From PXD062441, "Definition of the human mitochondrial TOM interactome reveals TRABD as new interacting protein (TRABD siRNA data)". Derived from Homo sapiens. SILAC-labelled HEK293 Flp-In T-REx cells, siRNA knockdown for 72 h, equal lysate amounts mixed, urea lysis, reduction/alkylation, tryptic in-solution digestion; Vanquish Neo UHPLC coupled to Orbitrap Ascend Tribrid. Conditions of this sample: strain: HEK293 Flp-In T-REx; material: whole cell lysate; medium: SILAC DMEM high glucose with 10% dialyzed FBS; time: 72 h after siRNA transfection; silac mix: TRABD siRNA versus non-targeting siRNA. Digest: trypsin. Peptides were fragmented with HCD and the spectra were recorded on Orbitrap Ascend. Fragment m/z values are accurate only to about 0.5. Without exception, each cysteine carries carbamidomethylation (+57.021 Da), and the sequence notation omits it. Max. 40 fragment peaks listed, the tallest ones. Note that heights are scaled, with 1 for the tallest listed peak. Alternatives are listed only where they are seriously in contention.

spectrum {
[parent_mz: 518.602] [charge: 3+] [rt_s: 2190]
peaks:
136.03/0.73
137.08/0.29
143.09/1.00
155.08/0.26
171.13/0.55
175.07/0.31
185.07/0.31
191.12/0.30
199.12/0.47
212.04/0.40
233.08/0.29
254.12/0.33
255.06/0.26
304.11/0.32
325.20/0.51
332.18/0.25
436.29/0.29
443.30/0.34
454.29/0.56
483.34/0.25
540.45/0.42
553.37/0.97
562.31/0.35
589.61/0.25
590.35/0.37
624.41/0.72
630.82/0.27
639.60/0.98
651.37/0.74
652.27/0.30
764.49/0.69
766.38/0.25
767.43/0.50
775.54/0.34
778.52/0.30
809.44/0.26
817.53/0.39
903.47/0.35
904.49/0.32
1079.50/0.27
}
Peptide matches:
  K(+8)LENCNYAVELGK(+8): 0.65
  K(+8)IENCNYAVELGK(+8): 0.30
Neutral mass: 1552.784 Da
Marked peaks (best match): y5+ = 553.37, immonium Y = 136.03, y6+ = 624.41, y4+ = 454.29, y3+ = 325.20, b6+ = 767.43, y2+ = 212.04, y4-H2O+ = 436.29, y1+ = 155.08